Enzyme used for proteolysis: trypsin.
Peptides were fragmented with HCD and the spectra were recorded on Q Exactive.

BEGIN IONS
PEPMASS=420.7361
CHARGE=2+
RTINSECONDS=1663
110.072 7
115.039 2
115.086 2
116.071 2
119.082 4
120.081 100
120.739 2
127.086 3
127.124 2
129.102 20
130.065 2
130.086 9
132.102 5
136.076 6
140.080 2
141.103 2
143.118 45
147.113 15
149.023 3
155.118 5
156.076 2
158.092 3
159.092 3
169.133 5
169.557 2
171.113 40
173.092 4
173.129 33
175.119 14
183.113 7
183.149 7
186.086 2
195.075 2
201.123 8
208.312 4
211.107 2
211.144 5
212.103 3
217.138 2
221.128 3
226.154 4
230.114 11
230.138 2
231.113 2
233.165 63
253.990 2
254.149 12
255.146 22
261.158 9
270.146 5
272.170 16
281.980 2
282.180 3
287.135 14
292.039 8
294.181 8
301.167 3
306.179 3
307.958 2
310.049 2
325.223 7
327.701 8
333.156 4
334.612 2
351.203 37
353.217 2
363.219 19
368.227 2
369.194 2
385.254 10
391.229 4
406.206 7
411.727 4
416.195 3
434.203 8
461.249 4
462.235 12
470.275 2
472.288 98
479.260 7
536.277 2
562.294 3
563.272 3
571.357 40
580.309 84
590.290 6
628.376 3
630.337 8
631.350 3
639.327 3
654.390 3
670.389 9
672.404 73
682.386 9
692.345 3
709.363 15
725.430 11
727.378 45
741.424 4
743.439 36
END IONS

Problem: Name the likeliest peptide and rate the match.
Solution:
- LFTQGFK - confident, 99%

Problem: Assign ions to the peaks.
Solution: Imm-F at 120.081, y1-H2O at 129.102, y1-NH3 at 130.086, y1 at 147.113, a2 at 233.165, b2 at 261.158, internal TQG at 287.135, y2 at 294.181, internal QGF at 333.156, y3 at 351.203, precursor-H2O++ at 411.727, internal FTQG at 434.203, y4-H2O at 461.249, y4-NH3 at 462.235, y4 at 479.260, y5-H2O at 562.294, y5 at 580.309, y6-H2O at 709.363, y6 at 727.378

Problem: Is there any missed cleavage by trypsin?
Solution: None present.